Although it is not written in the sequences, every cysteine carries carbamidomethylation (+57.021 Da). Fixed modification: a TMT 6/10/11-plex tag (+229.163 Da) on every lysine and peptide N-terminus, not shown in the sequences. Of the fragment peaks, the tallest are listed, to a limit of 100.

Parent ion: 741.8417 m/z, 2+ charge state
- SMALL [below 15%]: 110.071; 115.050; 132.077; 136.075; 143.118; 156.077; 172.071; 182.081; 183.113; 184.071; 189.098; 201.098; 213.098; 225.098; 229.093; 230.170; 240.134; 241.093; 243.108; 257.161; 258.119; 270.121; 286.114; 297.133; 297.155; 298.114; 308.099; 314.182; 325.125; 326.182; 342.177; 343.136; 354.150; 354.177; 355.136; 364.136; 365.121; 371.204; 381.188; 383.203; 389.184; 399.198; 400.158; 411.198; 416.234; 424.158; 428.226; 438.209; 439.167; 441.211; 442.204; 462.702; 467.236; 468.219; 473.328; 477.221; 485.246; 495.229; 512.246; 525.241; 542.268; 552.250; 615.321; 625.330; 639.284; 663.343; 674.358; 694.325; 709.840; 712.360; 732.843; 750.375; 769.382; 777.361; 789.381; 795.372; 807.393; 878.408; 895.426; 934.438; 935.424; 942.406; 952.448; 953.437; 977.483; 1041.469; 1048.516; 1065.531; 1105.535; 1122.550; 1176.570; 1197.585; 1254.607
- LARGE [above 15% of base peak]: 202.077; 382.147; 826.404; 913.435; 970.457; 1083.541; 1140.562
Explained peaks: y1+ +H (156.077), y2+ +S (243.108), y4+ +AQ (442.204), b2+ +AD (416.234), b4+ +YD (694.325), b5+ +T (795.372), b6+ +M[+15.9949] (942.406), b7+ +V (1041.469), y2-H2O+ (225.098), b5-H2O+ (777.361), b6-CH4SO+ (878.408), b7-CH4SO+ (977.483), b8-CH4SO+ (1048.516), b9-CH4SO+ (1176.570), parent-CH4SO++ (709.840), imm H (110.071), imm Y (136.075), intact tag (230.170)
Best hit: ADYDTM[+15.9949]VAQSH
How sure: 0.75
Precursor neutral mass: 1481.669 Da

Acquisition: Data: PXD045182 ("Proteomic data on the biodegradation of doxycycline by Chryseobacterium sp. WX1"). The sample was taken from Chryseobacterium sp. P567. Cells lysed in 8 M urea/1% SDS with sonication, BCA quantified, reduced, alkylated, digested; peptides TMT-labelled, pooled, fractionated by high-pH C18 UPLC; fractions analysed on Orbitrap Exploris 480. Conditions of this sample: strain: WX1; material: cells; time: 24 h; medium: doxycycline degradation medium. The digestion used trypsin. Run on Orbitrap Exploris 480, fragmented with HCD.